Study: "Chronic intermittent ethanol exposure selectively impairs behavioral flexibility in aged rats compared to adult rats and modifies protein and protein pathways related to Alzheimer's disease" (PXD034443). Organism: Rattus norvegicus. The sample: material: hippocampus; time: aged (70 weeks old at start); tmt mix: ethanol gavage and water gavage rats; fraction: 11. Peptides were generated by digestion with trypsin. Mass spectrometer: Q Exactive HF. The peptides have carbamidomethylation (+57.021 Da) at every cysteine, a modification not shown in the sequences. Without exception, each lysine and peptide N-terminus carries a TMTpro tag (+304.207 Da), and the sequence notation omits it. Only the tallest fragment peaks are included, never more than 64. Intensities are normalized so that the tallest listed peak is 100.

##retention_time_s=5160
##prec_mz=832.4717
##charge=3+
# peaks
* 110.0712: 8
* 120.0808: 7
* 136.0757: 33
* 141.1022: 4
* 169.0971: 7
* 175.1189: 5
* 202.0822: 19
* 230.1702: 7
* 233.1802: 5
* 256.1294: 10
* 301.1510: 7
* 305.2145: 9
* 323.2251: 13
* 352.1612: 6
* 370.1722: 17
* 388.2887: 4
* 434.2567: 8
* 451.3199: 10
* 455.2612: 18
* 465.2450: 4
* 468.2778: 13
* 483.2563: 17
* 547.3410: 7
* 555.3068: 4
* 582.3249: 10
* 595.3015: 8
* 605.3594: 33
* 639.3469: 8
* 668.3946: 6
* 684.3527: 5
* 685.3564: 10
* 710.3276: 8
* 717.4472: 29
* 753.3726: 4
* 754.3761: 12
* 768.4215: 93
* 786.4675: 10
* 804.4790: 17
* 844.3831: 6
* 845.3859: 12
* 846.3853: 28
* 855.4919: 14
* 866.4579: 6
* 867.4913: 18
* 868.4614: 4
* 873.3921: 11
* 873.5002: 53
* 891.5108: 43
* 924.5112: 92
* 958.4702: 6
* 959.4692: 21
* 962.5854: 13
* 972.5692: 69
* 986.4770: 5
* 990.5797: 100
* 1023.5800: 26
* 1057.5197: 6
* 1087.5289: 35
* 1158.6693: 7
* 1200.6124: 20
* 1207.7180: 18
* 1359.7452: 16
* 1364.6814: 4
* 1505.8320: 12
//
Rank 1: ELGLSSVPASGGLVGVYN[Ammonia-loss]GK (moderate, 75%) / other (very weak, 25%)
Peak labels: {"imm. Y": 136.0757, "internal-PA-CO": 141.1022, "internal-PA": 169.0971, "internal-SGG": 202.0822, "internal-PAS": 256.1294, "tag ion": 305.2145, "internal-PASGG": 370.1722, "b1": 434.2567, "y1": 451.3199, "internal-PASGGL": 483.2563, "b2": 547.3410, "y3": 605.3594, "b4": 717.4472, "y4": 768.4215, "b5-H2O": 786.4675, "b5": 804.4790, "y5": 867.4913, "b6-H2O": 873.5002, "b6": 891.5108, "y6": 924.5112, "a7": 962.5854, "b7-H2O": 972.5692, "b7": 990.5797, "y7": 1023.5800, "b9": 1158.6693, "b12": 1359.7452, "y13": 1505.8320}